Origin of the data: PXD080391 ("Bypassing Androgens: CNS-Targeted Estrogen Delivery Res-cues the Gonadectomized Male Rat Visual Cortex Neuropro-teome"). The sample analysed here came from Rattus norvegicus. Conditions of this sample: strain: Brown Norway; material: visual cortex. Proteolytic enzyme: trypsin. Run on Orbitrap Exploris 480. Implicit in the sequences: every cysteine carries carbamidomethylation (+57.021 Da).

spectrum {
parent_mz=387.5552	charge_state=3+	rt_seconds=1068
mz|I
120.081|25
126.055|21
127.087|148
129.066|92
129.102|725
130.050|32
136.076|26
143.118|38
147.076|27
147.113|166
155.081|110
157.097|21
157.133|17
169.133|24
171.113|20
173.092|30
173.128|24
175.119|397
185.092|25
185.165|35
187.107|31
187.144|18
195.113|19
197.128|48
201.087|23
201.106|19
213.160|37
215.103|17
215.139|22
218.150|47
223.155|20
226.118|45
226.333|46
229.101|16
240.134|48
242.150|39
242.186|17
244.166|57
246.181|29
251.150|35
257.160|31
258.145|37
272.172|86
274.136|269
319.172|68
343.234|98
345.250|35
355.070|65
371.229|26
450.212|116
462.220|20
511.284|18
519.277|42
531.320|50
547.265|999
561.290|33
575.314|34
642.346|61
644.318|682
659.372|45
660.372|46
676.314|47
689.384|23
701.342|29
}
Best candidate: EKLTGLDKEK (0.90)
Modifications: none | Elemental formula: C50H89N13O18 | Monoisotopic mass: 1159.6449 Da | Mass error: -0.9 ppm | Share of listed intensity explained: 21% | Backbone bonds with an ion: 5 of 9 | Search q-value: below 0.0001 | Source protein: CAP-Gly domain-containing linker protein 2 (Clip2, O55156) | Residues: 955-964 | Precursor neutral mass: 1159.644 Da | Order taken from the database: E1-K2, G5-L6, D7-E9
Identified fragments: 129.10 is y1-H2O; 147.11 is y1; 240.13 is b2-H2O; 258.15 is b2; 343.23 is a3; 371.23 is b3; 511.28 is b5-H2O; 519.28 is y4; 689.38 is y6